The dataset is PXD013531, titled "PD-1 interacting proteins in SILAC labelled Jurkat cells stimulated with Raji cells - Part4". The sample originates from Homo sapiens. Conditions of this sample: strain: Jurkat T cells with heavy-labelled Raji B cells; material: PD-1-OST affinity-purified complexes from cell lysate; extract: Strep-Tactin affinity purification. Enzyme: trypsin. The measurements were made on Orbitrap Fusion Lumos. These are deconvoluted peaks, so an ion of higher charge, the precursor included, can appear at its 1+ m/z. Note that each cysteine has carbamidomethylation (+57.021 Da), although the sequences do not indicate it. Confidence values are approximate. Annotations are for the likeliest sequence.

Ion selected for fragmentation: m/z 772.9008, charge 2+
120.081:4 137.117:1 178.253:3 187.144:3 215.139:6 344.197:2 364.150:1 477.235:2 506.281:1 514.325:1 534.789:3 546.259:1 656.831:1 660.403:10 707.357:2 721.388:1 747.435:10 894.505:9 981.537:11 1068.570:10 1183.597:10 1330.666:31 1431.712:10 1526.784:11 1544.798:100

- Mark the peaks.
  660.403: y6
747.435: y7 +S
894.505: y8 +F
981.537: y9 +S
1068.570: y10 +S
534.789: y10++
1183.597: y11 +D
1330.666: y12 +F
1431.712: y13 +T
215.139: b2 +LT
477.235: b4 +FD
137.117: y1-H2O
656.831: y12-H2O++
707.357: y13-H2O++
344.197: b3-H2O
546.259: b5-H2O
187.144: a2
1544.798: prec
364.150: int TFD
506.281: int PNTGK[+8.0142]
120.081: immonium F

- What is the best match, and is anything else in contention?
  LTFDSSFSPNTGK[+8.0142]K[+8.0142]
ID confidence: 0.99

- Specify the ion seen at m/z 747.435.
  For m/z 747.435, the assignment is y7: the last 7 residues (SPNTGKK), charge 1+.

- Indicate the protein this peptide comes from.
  Non-selective voltage-gated ion channel VDAC1 (VDAC1, P21796), residues 97 to 110.

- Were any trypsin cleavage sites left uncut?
  Zero.